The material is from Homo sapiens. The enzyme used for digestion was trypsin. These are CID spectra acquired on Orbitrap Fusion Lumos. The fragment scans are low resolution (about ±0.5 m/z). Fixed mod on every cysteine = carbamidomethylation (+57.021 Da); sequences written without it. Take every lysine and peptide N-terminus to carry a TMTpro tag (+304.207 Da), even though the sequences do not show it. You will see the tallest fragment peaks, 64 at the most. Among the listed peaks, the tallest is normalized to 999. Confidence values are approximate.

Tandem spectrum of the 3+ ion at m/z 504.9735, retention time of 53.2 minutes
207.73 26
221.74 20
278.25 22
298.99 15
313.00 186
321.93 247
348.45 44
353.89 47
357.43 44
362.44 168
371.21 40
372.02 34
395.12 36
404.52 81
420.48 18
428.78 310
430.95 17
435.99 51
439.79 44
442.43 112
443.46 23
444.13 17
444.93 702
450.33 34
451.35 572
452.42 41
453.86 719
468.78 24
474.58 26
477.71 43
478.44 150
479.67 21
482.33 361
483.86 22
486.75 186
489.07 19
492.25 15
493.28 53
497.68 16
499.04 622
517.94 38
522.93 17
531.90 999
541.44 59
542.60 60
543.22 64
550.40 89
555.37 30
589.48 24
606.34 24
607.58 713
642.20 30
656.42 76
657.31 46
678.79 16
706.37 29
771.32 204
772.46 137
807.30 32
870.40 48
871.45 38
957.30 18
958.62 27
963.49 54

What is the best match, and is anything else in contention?
ICQTVGVK
Certainty: very high, 99%
Other possibilities: none found

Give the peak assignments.
b7^2+	531.90
b5^2+	453.86
y3	607.58
b5-18^2+	444.93
precursor-18^3+	499.04
y1	451.35
b6^2+	482.33
y2	550.40
y5^2+ or b4^2+	404.52
b6	963.49
y1 isotope	452.42
y3-18	589.48

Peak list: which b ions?
b5, b6 and b7.

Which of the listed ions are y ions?
y1, y2 and y3.

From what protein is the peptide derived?
Tubulin-specific chaperone D (TBCD, Q9BTW9), residues 825 to 832.

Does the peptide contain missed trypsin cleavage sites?
Zero.